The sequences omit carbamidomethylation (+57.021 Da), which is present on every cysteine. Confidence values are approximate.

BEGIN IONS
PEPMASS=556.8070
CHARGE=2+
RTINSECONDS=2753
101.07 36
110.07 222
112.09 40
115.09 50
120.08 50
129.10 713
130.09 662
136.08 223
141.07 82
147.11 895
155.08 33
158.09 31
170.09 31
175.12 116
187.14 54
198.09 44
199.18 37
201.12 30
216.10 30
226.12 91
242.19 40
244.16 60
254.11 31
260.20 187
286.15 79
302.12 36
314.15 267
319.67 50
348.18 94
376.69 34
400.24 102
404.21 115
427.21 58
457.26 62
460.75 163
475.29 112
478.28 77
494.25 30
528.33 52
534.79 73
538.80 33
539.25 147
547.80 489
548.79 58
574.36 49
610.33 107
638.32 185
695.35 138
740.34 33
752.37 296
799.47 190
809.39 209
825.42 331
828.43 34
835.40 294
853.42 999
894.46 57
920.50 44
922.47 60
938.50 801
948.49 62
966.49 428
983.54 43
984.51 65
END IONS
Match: (fo)-ERPQVGGTIK (moderate, 70%)
Marked peaks:
ion	m/z
immonium Q	101.07
immonium R-NH3	112.09
y1-H2O	129.10
y1-NH3	130.09
y1	147.11
internal GGT-H2O	198.09
internal GGT	216.10
internal PQ	226.12
y2-H2O	242.19
y2	260.20
a2	286.15
b2	314.15
b5++	319.67
b6++	348.18
b7++	376.69
y8++	400.24
b8++	427.21
y5	475.29
y9++	478.28
b4	539.25
prec-H2O++	547.80
y6	574.36
a5	610.33
b5	638.32
b6	695.35
b7	752.37
y8	799.47
a8	825.42
b8-H2O	835.40
b8	853.42
a9	938.50
b9-H2O	948.49
b9	966.49

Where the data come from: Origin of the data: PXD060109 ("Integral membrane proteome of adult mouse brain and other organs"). Organism(s): Mus musculus. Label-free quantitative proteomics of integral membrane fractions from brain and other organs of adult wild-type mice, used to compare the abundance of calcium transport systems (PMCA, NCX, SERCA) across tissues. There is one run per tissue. Sample conditions: genotype: wild type; material: spleen; extract: integral membrane fraction (carbonate-extracted); time: adult. Protein digestion was performed with trypsin.